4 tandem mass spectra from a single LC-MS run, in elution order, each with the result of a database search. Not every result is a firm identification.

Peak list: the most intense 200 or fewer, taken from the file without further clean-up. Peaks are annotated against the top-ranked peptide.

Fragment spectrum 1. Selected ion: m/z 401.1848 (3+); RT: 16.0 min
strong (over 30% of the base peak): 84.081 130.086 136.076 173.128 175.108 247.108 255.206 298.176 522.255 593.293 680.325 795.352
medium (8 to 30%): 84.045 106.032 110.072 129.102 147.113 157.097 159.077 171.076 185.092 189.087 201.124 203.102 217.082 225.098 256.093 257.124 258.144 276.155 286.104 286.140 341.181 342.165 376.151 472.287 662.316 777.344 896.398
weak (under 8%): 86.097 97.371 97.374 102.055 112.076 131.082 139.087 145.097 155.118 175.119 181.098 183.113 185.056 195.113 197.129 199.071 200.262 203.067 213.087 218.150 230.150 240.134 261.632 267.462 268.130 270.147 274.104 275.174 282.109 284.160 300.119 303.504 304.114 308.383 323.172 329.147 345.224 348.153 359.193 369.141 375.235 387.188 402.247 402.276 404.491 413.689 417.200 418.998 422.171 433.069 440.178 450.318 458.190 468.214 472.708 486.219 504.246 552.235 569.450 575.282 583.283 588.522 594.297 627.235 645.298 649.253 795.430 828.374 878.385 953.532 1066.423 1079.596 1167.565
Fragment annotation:
y1 +K: 147.113
y2 +E: 276.155
y8^2+: 472.708
b1 +(cam)-V: 157.097
b2 +T: 258.144
b3 +T: 359.193
b7: 795.352
y1-NH3: 130.086
b2-H2O: 240.134
b3-H2O: 341.181
b7-H2O: 777.344
a1: 129.102
a2: 230.150
internal-DSA-H2O: 256.093
internal-DSA: 274.104
internal-TDS-H2O: 286.104
internal-TDS: 304.114
imm E-H2O: 84.045
imm K-NH3: 84.081
imm E: 102.055
imm Y: 136.076
ID: (cam)-VTTDSAYMEK - 0.45; or VTTDSAYM(cam)EK - 0.15
Localization is not certain.

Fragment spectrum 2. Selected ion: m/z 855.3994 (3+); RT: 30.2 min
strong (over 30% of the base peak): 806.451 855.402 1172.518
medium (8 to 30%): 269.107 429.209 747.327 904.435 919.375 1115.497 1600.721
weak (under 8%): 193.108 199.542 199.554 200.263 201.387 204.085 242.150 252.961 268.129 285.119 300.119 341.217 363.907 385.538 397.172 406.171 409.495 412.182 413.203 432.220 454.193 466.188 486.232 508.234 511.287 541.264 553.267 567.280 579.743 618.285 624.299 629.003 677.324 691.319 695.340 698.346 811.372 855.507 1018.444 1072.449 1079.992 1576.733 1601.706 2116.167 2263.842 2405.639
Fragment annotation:
y4: 432.220
y6 +GE: 618.285
y7 +E: 747.327
y9 +GD: 919.375
y10 +V: 1018.444
y16: 1600.721
b3 +GPP(ox): 268.129
b5 +GE: 454.193
b6 +I: 567.280
b7 +G: 624.299
b8 +A: 695.340
b8-H2O: 677.324
precursor^3+: 855.402
internal-IGA: 242.150
internal-P(ox)GN: 285.119
internal-P(ox)GE: 300.119
internal-PP(ox)GE: 397.172
internal-P(ox)GEI: 413.203
internal-P(ox)GEIGA: 541.264
ID: GPP(ox)GEIGAP(ox)GVP(ox)GNKGP(ox)VGDEGEP(ox)GSR - 0.35

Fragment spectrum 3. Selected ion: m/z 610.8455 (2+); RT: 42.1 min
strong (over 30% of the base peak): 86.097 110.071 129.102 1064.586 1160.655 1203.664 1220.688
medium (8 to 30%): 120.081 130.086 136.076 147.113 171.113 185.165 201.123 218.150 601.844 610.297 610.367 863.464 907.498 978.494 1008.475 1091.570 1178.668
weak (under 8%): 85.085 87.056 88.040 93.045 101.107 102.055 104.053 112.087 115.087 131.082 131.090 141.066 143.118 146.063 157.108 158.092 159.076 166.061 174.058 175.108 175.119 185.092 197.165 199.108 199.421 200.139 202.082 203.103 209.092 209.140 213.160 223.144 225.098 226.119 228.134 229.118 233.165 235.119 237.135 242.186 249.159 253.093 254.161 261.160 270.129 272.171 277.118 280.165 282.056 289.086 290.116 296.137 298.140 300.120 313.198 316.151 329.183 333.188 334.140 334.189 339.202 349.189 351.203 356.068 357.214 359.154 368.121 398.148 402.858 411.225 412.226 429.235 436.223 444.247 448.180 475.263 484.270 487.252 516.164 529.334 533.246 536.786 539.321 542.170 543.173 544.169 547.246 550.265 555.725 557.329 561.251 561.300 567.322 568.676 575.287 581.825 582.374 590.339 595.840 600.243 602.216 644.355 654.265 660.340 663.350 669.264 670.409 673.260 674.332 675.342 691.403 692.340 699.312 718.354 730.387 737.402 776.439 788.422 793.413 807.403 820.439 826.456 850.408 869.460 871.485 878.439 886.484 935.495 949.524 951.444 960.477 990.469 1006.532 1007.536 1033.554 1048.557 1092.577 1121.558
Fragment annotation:
y1 +K: 147.113
y2 +A: 218.150
y3 +M: 349.189
y4 +S: 436.223
y5 +N: 550.265
y6 +I: 663.350
y7 +I: 776.439
y8 +S: 863.464
y9 +D: 978.494
y10 +L: 1091.570
b2 +KL: 242.186
b3 +D: 357.214
b4 +S: 444.247
b5 +I: 557.329
b6 +I: 670.409
b8 +NS: 871.485
y1-H2O: 129.102
y1-NH3: 130.086
y2-H2O: 200.139
y2-NH3: 201.123
y9-H2O: 960.477
b3-H2O: 339.202
b5-H2O: 539.321
a1: 101.107
a5: 529.334
imm L/I: 86.097
imm N: 87.056
imm D: 88.040
imm M: 104.053
y1-NH3 M+1: 131.090
y10 M+1: 1092.577
ID: KLDSIINSMAK as its M+1 isotope - 0.90
Modified residues: none
Formula: C52H94N14O17S

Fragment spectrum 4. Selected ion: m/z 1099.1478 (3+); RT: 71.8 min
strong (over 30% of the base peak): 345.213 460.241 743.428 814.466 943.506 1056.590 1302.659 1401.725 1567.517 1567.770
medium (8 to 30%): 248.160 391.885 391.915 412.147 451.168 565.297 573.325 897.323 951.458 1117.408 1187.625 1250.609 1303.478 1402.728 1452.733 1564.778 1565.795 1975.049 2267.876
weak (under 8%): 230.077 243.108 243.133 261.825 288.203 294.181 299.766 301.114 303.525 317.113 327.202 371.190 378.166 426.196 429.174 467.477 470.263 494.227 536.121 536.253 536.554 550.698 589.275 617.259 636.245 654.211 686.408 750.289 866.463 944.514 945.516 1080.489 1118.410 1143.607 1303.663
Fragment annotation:
y2 +TK: 248.160
y3 +P: 345.213
y4 +D: 460.241
y5 +I: 573.325
y6 +I: 686.408
y7 +G: 743.428
y8 +A: 814.466
y9 +E: 943.506
y10 +I: 1056.590
y11 +M: 1187.625
y12 +D: 1302.659
y13 +V: 1401.725
y14 +Y: 1564.778
b4: 451.168
b6 +GQ: 636.245
b7 +N: 750.289
b8 +M(ox): 897.323
b10 +GY: 1117.408
b12 +DA: 1303.478
y3-H2O: 327.202
internal-ND: 230.077
internal-QN: 243.108
internal-IE: 243.133
internal-NDA: 301.114
internal-IEAG: 371.190
internal-YVD: 378.166
internal-DAQN: 429.174
y9 M+1: 944.514
y9 M+2: 945.516
b10 M+1: 1118.410
y12 M+1: 1303.663
y13 M+1: 1402.728
y14 M+1: 1565.795
ID: VMGM(diox)GQNM(ox)GYDAQNDAYVDMIEAGIIDPTK - 0.45; or VM(diox)GMGQNM(ox)GYDAQNDAYVDMIEAGIIDPTK - 0.45
Localization is not certain.

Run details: Organism(s): Schistosoma mansoni. The proteins were cleaved with trypsin.